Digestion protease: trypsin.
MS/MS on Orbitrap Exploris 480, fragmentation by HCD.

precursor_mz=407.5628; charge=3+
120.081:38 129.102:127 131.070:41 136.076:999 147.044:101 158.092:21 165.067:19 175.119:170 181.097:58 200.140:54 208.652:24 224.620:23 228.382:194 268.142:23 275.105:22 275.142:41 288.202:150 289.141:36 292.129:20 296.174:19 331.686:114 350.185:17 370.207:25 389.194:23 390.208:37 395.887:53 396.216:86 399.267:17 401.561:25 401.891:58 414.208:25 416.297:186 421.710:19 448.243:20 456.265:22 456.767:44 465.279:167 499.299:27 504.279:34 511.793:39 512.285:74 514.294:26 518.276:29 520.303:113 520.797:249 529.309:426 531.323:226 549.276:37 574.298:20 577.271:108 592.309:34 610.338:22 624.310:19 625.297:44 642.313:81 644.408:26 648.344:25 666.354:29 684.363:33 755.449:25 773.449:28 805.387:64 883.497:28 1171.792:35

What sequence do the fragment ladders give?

Precursor record: m/z 407.5628 | charge 3+ | neutral mass 1219.667 Da.

Here is the y series, read from the C-terminus and starting from water plus a proton (19.018):
y1 175.119: +156.101 = R
y2 288.202: +113.083 = L/I
y3 416.297: +128.095 = K
y4 531.323: +115.026 = D
y5 644.408: +113.085 = L/I
y6 773.449: +129.041 = E
Taking the last y ion from MH+ leaves 447.22 = a gap, left open

The b series is read from the N-terminus and starts from a proton (1.007):
b2 292.129: +291.122 = possibly Q + Y (order not shown)
b4 577.271: +285.142 = possibly E + R, or V + W (order not shown)
b6 805.387: +228.116 = possibly D + L/I, or E + V (order not shown)
From the end of the b ladder to the whole peptide (MH+, less water): 397.28 = a gap, left open

Across the two ladders, b 292.129 to the complement of y 773.449: 156.10 = R

That gives [291.122]RELDKLR; these steps do not settle the rest. L = Leu or Ile.

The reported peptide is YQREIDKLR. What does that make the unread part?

- YQ: calculated 291.122, observed 291.122
Its calculated mass is 1219.667 Da, and the precursor gives 1219.667.

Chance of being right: 0.99
Labelled peaks:
175.119,y1
288.202,y2
416.297,y3
208.652,y3^2
531.323,y4
644.408,y5
773.449,y6
465.279,y7^2
529.309,y8^2
292.129,b2
224.620,b3^2
577.271,b4
289.141,b4^2
805.387,b6
158.092,y1-NH3
399.267,y3-NH3
200.140,y3-NH3^2
514.294,y4-NH3
456.767,y7-NH3^2
520.303,y8-H2O^2
520.797,y8-NH3^2
275.105,b2-NH3
549.276,a4
401.561,precursor-H2O^3
401.891,precursor-NH3^3
414.208,int. QRE
136.076,Imm-Y